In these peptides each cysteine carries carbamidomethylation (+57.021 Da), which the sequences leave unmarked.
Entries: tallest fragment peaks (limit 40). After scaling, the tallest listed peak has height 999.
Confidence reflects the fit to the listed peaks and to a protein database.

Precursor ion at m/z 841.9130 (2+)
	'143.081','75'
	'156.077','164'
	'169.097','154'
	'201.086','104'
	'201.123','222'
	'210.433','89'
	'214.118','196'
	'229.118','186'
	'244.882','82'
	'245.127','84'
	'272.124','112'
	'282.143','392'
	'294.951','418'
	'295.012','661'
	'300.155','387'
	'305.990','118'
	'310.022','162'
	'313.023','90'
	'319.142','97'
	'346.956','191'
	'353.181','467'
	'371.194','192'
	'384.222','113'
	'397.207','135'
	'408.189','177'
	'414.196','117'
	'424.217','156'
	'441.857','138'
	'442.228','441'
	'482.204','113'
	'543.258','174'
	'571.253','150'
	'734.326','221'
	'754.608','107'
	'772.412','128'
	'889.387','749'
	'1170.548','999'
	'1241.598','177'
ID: EVAAAAPALPFYYYH (prob. 99%)
Elemental formula: C83H111N17O21; Intensity explained: 52%; Observed mass: 1681.811 Da; Stretches of unproven order: E1-V2, A6-L9, P10-Y12
Identified fragments:
* 156.077 = y1
* 319.142 = y2
* 482.204 = y3
* 889.387 = y6
* 1241.598 = y10
* 229.118 = b2
* 300.155 = b3
* 371.194 = b4
* 442.228 = b5
* 282.143 = b3-18
* 353.181 = b4-18
* 424.217 = b5-18
* 201.123 = a2
* 143.081 = int. AA
* 169.097 = int. AP
* 214.118 = int. AAA
* 245.127 = int. PF
* 408.189 = int. PFY
* 571.253 = int. PFYY

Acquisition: Sample from Homo sapiens. Fragment ions were generated by HCD.